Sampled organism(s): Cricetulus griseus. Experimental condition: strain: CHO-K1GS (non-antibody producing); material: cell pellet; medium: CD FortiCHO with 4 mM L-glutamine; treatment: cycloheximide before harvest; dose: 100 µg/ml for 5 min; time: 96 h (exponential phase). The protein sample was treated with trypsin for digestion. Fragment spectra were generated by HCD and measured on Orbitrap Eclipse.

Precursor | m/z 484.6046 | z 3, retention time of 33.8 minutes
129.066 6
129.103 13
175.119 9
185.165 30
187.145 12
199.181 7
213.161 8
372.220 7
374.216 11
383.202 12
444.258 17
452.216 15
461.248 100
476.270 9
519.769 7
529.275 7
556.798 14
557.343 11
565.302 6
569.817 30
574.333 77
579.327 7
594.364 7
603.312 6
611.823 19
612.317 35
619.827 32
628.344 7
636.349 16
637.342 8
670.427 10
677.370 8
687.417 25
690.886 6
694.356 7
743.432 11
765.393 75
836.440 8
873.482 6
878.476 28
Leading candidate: AGGKPPAGELLSQAR
Est. probability: 0.99
Other possibilities: none found
Modifications: none
Elemental formula: C62H106N20O20
Calculated monoisotopic mass: 1450.7892 Da
Precursor error: +1.9 ppm
Intensity explained: 59%
Protein match: Leucine-rich PPR motif-containing protein, mitochondrial (Lrpprc, G3GV47)
Organism: Cricetulus griseus
Cleavage: one end was not made by the enzyme
Fragment ions:
129.066 6 b_2
129.103 13 unknown
175.119 9 y_1
185.165 30 unknown
187.145 12 unknown
199.181 7 unknown
213.161 8 unknown
372.220 7 unknown
374.216 11 y_3
383.202 12 b_9^2+
444.258 17 unknown
452.216 15 internal PPAGE
461.248 100 y_4
476.270 9 unknown
519.769 7 unknown
529.275 7 unknown
556.798 14 unknown
557.343 11 unknown
565.302 6 internal PPAGEL
569.817 30 y_11^2+
574.333 77 y_5
579.327 7 b_7
594.364 7 unknown
603.312 6 unknown
611.823 19 unknown
612.317 35 unknown
619.827 32 unknown
628.344 7 unknown
636.349 16 b_8
637.342 8 unknown
670.427 10 unknown
677.370 8 unknown
687.417 25 y_6
690.886 6 y_14^2+
694.356 7 unknown
743.432 11 unknown
765.393 75 b_9
836.440 8 unknown
873.482 6 y_8
878.476 28 b_10